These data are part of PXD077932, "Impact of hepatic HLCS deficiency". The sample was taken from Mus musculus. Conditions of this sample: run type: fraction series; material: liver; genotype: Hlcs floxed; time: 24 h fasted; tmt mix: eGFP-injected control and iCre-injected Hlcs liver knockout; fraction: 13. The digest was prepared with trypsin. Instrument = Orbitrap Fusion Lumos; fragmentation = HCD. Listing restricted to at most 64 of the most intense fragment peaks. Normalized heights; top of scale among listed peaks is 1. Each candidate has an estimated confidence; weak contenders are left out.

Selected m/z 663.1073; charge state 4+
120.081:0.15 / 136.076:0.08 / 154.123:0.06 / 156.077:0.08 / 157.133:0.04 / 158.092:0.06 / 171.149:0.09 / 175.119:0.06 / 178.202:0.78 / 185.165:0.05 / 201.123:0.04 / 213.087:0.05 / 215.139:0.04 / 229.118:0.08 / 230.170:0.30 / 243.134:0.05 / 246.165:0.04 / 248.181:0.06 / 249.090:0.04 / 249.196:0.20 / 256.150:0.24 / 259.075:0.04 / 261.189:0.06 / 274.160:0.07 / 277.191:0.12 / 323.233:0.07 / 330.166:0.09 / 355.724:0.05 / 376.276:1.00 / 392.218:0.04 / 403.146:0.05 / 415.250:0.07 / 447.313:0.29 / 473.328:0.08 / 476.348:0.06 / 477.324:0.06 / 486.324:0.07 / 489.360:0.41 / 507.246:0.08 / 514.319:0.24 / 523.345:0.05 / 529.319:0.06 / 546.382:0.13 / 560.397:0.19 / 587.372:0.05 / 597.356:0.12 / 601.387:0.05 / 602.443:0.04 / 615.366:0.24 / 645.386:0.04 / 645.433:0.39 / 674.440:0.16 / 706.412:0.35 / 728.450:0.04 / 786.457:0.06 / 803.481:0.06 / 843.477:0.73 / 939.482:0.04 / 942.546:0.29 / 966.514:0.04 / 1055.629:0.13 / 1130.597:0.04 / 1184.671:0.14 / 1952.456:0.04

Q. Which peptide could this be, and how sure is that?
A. (+229.16)-GAGVTLN(+0.98)VLEM(+15.99)TADDLENALK(+229.16)
P(correct): 0.99

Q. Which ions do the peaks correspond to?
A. 201.123 int VT; 215.139 int TL; 229.118 int LN(+0.98); 230.170 tag ion; 243.134 int LE; 249.090 int M(+15.99)T; 330.166 int TLN(+0.98); 376.276 y(1); 403.146 int TADD; 415.250 b(3); 486.324 a(4); 489.360 y(2); 514.319 b(4); 560.397 y(3); 587.372 a(5); 597.356 b(5)-H2O; 615.366 b(5); 674.440 y(4); 728.450 b(6); 786.457 y(5)-NH3; 803.481 y(5); 843.477 b(7); 942.546 b(8); 1055.629 b(9); 1184.671 b(10)

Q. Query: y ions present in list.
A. y1, y2, y3, y4 and y5.

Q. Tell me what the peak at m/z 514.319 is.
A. The ion b(4) accounts for m/z 514.319: the first 4 residues (GAGV), charge 1+.

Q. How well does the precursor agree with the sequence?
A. Theory gives m/z 663.1069; the error is then +0.6 ppm.